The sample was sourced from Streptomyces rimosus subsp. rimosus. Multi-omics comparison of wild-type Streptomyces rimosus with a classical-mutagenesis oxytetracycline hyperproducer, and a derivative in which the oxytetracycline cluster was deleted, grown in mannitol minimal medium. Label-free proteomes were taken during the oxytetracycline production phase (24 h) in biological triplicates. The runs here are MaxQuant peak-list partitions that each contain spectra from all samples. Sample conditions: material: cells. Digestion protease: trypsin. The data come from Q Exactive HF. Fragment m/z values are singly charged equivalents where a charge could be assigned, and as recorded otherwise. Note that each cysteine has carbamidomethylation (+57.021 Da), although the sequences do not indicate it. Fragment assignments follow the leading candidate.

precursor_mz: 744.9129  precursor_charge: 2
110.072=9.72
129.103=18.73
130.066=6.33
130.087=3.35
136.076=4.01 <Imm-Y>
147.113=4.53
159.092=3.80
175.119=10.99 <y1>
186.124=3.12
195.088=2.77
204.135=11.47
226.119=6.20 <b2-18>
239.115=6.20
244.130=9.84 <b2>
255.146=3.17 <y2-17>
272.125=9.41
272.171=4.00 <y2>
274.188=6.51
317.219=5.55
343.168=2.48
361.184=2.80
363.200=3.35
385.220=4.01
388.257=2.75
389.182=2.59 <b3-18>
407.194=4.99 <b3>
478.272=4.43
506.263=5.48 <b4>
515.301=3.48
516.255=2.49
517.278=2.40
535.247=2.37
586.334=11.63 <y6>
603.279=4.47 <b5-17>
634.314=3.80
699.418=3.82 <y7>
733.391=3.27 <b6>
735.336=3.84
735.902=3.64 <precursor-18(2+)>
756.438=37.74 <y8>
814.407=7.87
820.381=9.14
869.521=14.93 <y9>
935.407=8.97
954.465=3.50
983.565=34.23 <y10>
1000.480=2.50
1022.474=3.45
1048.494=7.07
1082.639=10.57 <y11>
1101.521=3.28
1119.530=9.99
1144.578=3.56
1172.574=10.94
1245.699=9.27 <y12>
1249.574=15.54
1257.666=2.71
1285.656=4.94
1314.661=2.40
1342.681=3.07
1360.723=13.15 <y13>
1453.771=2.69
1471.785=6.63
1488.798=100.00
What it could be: {"KDYVNLGIAAATPR": "near certain"}
Elemental formula: C66H109N19O20
Error: +1.1 ppm
Cleavages seen: 10 of 13
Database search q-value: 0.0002
Protein: Dihydrolipoamide acetyltransferase component of pyruvate dehydrogenase complex (pdhC, A0ABY3Z3B4)
Taxon: Streptomyces rimosus
Stretches of unproven order: A9-T12